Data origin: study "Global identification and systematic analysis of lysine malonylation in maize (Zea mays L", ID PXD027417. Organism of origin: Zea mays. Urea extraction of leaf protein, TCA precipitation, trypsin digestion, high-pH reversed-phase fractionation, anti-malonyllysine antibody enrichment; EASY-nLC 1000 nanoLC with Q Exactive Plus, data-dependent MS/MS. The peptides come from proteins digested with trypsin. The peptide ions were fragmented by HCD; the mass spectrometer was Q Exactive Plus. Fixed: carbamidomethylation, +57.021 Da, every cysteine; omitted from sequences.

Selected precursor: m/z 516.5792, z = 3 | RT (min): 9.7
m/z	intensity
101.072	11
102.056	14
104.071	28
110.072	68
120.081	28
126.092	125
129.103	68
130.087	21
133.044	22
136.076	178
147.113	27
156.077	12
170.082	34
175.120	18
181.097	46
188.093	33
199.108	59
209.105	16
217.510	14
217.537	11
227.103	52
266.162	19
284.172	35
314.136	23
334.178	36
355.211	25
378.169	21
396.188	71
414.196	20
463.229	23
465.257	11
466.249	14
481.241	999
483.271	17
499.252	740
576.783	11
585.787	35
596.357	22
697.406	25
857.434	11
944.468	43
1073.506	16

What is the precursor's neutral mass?
It is 1546.716 Da, since (m/z − 1.00728) × 3 gives that value.

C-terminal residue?
K, that is, lysine.

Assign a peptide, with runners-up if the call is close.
{"YK(+86.00)PESCTLQAHK": "99%"}

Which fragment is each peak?
immonium Y 136.076; immonium H 110.072; y1-18 129.103; y8 944.468; y2 284.172; y10^2 585.787; y1 147.113; y6 697.406; y3 355.211; immonium C(cam) 133.044; y5 596.357; b2 378.169; y1-17 130.087; y2-18 266.162; y4 483.271; y9 1073.506; immonium E 102.056; y4-17 466.249; y7 857.434; y10-18^2 576.783; immonium Q 101.072; y4-18 465.257

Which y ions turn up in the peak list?
y1, y2, y3, y4, y5, y6, y7, y8, y9 and y10.

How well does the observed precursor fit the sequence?
The calculated m/z comes out at 516.5768, for an error of +4.6 ppm.

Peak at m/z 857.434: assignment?
The ion observed at m/z 857.434 is y7. It represents the last 7 residues (CTLQAHK), charge 1+.